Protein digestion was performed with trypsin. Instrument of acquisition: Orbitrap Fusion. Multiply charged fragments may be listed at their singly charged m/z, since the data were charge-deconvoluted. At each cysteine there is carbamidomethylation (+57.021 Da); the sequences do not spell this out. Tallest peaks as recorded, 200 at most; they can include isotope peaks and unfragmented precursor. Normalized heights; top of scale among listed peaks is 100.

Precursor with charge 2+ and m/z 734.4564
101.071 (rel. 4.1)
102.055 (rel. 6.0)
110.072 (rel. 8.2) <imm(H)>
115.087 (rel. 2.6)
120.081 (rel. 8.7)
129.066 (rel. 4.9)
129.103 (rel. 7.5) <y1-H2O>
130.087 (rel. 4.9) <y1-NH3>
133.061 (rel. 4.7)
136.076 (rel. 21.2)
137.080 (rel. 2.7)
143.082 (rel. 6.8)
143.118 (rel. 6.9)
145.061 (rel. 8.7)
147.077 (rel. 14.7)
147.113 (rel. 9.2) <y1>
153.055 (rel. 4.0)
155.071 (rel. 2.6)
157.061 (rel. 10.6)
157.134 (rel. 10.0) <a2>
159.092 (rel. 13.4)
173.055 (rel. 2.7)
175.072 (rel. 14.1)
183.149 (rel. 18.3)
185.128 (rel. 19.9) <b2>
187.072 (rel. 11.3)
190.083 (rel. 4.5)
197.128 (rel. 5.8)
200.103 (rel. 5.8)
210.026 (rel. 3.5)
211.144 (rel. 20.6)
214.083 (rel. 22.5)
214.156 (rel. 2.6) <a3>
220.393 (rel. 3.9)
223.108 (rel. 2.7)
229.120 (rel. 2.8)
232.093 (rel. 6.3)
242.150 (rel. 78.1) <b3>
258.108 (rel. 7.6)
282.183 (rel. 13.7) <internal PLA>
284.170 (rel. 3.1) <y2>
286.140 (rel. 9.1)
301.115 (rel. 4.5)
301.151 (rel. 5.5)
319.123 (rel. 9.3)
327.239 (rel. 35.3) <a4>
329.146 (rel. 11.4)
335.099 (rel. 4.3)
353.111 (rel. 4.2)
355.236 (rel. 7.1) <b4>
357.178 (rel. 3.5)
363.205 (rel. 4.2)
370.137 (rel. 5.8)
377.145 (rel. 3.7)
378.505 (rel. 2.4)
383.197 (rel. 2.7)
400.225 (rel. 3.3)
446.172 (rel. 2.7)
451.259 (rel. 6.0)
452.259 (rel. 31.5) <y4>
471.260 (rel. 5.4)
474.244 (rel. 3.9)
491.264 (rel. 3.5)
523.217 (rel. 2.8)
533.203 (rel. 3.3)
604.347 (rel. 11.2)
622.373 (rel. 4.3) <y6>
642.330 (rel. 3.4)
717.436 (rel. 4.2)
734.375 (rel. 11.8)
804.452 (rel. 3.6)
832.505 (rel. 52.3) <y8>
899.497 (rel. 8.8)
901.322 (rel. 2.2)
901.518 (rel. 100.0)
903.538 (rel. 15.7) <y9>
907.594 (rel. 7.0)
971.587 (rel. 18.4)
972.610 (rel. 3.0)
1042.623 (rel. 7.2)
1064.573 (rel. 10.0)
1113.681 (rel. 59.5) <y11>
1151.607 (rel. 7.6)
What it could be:
  LAGLPLAPLGLPAHK, 99%
Calculated mass: 1466.8973 Da
Share of listed intensity explained: 40%
Cleavages seen: 9 of 14
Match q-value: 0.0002
Measured neutral mass: 1466.898 Da
Stretches of unproven order: L1-A2, P5-L6, P8-L9, G10-L11, P12-A13